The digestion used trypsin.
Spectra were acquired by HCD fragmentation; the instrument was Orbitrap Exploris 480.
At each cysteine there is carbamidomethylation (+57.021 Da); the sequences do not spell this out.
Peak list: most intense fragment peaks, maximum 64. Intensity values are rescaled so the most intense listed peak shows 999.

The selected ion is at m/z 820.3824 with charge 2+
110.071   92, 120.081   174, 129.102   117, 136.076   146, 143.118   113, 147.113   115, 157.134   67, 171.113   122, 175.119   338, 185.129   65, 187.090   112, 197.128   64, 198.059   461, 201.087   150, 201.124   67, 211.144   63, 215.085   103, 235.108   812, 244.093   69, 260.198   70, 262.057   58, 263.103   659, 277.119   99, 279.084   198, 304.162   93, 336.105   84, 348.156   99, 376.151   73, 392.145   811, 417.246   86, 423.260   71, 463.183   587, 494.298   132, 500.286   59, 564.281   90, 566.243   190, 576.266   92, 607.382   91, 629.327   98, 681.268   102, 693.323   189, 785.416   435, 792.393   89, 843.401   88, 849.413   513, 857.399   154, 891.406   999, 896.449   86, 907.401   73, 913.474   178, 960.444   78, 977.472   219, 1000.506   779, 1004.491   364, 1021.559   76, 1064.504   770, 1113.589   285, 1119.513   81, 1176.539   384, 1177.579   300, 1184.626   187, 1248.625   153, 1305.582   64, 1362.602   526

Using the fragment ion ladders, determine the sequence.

Taking the precursor at m/z 820.3824 with its charge of 2+, we get a neutral mass of 1638.750 Da.

y series | from C-terminus | start H2O + H+ (19.018):
y1 175.119: +156.101 = R
y2 304.162: +129.043 = E
y3 417.246: +113.084 = L/I
y4 564.281: +147.035 = M(+15.99)
y5 693.323: +129.042 = E
y6 792.393: +99.070 = V
y7 849.413: +57.020 = G
y8 977.472: +128.059 = Q
y9 1064.504: +87.032 = S
y10 1177.579: +113.075 = L/I
y11 1248.625: +71.046 = A
Delta (MH+ - last y): 391.13 = a gap that this step does not resolve

b ladder, starting at 1.007 for a proton, read from the N-terminus:
b2 263.103: +262.096 = tentatively D + F, or M + M, order unknown
b3 392.145: +129.042 = E
b4 463.183: +71.038 = A
b5 576.266: +113.083 = L/I

Combined: (262.096 Da)EALSQGVEM(ox)LER. These steps give only the mass of each gap. L is written for L/I.

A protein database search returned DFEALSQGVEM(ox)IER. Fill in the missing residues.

- DF: calculated 262.095, observed 262.096
Whole peptide: calculated 1638.756 Da, measured 1638.750.

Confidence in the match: almost certain
Fragment matches: [(175.119, "y1"), (304.162, "y2"), (417.246, "y3"), (564.281, "y4"), (693.323, "y5"), (792.393, "y6"), (849.413, "y7"), (977.472, "y8"), (1064.504, "y9"), (1177.579, "y10"), (1248.625, "y11"), (263.103, "b2"), (392.145, "b3"), (463.183, "b4"), (576.266, "b5"), (500.286, "y4-CH4SO"), (629.327, "y5-CH4SO"), (785.416, "y7-CH4SO"), (913.474, "y8-CH4SO"), (960.444, "y8-NH3"), (1000.506, "y9-CH4SO"), (1113.589, "y10-CH4SO"), (1184.626, "y11-CH4SO"), (235.108, "a2"), (157.134, "AL-CO internal"), (185.129, "AL internal"), (201.087, "EA internal"), (201.124, "LS internal"), (277.119, "FE internal"), (348.156, "FEA internal"), (376.151, "VEM(ox) internal"), (120.081, "Imm-F")]